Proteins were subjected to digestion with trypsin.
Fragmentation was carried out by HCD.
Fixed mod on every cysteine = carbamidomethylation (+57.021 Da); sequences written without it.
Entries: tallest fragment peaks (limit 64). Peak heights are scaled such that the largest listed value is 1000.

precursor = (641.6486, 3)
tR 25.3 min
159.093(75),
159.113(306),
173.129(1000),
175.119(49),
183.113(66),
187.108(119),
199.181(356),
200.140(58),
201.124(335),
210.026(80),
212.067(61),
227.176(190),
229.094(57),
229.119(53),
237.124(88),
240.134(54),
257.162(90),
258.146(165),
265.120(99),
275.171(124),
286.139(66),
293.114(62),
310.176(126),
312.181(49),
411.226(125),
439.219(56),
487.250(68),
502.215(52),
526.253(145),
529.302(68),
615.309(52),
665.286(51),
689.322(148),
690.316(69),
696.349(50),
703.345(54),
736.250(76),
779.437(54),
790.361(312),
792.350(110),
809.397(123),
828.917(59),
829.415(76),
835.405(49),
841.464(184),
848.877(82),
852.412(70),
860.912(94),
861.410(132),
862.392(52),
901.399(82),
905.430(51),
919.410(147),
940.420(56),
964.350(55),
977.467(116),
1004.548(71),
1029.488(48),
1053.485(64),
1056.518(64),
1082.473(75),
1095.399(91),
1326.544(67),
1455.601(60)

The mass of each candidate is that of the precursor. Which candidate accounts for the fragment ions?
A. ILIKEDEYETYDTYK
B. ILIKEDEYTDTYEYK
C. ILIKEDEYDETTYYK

ILIKEDEYETYDTYK, listed as A. b and y ion matches: 15 for A, 12 for B and 12 for C.

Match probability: 99%
Explained peaks:
* 199.181 = a2
* 790.361 = y6
* 227.176 = b2
* 841.464 = b7
* 689.322 = y5
* 919.410 = y7
* 526.253 = y4
* 310.176 = y2
* 411.226 = y3
* 792.350 = y12^2
* 848.877 = y13^2
* 901.399 = y7-18
* 1082.473 = y8
* 1004.548 = b8
* 1326.544 = y10
* 1455.601 = y11
* 502.215 = int(KEDE)
* 905.430 = y14^2